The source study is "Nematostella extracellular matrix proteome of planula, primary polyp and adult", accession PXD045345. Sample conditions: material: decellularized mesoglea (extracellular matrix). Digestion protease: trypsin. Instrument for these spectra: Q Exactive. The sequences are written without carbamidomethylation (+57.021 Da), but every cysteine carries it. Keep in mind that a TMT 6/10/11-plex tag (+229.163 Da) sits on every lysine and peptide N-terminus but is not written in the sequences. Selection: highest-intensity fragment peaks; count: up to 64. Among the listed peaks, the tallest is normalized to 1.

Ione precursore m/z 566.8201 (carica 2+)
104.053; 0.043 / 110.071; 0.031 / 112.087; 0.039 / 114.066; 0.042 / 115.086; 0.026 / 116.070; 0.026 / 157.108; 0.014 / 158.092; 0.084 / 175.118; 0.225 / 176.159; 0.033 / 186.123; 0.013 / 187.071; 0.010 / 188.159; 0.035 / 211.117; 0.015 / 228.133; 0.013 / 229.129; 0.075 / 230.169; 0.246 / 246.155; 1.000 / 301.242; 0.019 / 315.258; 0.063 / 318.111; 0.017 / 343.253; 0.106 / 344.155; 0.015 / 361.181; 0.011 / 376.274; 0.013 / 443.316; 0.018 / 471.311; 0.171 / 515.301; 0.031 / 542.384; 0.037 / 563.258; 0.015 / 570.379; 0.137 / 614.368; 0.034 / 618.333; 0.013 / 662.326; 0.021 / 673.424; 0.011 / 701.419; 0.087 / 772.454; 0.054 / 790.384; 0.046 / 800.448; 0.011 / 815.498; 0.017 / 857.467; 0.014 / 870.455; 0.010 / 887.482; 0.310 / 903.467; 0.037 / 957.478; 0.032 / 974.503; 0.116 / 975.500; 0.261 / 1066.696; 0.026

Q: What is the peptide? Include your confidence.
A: LQVMADAR - 99%

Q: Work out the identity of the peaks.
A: Imm-M (104.05), Imm-R-NH3 (112.09), y1-H2O (157.11), y1-NH3 (158.09), y1 (175.12), internal AD (187.07), internal QV (228.13), y2-NH3 (229.13), cleaved tag (230.17), y2 (246.16), a1 (315.26), internal MAD (318.11), b1 (343.25), y3-NH3 (344.16), y3 (361.18), a2 (443.32), b2 (471.31), a3 (542.38), y5 (563.26), b3 (570.38), y6 (662.33), a4 (673.42), b4 (701.42), b5 (772.45), y7 (790.38), b6-NH3 (870.46), b6 (887.48)

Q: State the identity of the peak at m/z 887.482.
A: The annotation at m/z 887.482 is b6, which stands for the first 6 residues (LQVMAD), charge 1+.

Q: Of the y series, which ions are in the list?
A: y1, y2, y3, y5, y6 and y7.